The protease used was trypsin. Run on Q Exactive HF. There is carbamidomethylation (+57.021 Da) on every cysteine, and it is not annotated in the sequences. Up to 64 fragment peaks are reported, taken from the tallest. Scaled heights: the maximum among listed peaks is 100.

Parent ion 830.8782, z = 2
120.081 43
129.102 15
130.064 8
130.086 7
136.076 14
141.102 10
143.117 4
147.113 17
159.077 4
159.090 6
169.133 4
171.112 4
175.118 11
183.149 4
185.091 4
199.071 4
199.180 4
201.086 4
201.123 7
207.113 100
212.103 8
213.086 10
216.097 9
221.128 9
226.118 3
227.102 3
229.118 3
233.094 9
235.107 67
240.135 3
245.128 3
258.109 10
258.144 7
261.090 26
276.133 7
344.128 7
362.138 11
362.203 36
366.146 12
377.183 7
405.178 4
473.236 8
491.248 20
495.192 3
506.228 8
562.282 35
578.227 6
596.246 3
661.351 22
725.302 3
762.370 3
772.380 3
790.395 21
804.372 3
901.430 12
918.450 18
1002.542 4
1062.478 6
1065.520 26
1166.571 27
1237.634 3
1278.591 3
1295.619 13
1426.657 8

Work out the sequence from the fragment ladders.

Precursor (2+) at m/z 830.8782: neutral mass 1659.742 Da.

Reading from the C-terminal end, the y series starts at water plus a proton (19.018):
y1 147.113: +128.095 = K
y3 362.203: +215.090 = a gap that could be N + T, or Q + S
y4 491.248: +129.045 = E
y5 562.282: +71.034 = A
y6 661.351: +99.069 = V
y7 790.395: +129.044 = E
y8 918.450: +128.055 = Q
y9 1065.520: +147.070 = F
y10 1166.571: +101.051 = T
y11 1295.619: +129.048 = E
y12 1426.657: +131.038 = M
From the final y ion to the whole peptide (MH+): 234.09 = a gap that could be A + Y, or F + S, or H + P

Reading from the N-terminal end, the b series starts at a proton (1.007):
b2 235.107: +234.100 = a gap that could be A + Y, or F + S, or H + P
b3 366.146: +131.039 = M
b4 495.192: +129.046 = E
b5 596.246: +101.054 = T

These steps get as far as [gap 234.100]METFQEVAE[gap 215.090]K, leaving the gaps open.

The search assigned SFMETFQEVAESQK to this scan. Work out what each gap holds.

- SF: calculated 234.100, observed 234.100
- SQ: calculated 215.091, observed 215.090
Whole peptide: calculated 1659.745 Da, measured 1659.742.

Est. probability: 99%
Fragment assignments: y1 = 147.113 | y3 = 362.203 | y4 = 491.248 | y5 = 562.282 | y6 = 661.351 | y7 = 790.395 | y8 = 918.450 | y9 = 1065.520 | y10 = 1166.571 | y11 = 1295.619 | y12 = 1426.657 | b2 = 235.107 | b3 = 366.146 | b4 = 495.192 | b5 = 596.246 | y1-18 = 129.102 | y1-17 = 130.086 | y2-17 = 258.144 | y4-18 = 473.236 | y7-18 = 772.380 | y8-17 = 901.430 | y11-17 = 1278.591 | b5-18 = 578.227 | b6-18 = 725.302 | a2 = 207.113 | VA-28 internal = 143.117 | VA internal = 171.112 | AE internal = 201.086 | EV-28 internal = 201.123 | SQ internal = 216.097 | EV internal = 229.118 | ME-28 internal = 233.094 | QE internal = 258.109 | ME internal = 261.090 | FQ internal = 276.133 | MET-18 internal = 344.128 | MET internal = 362.138 | TFQ internal = 377.183 | FQE internal = 405.178 | ETFQ internal = 506.228 | imm(F) = 120.081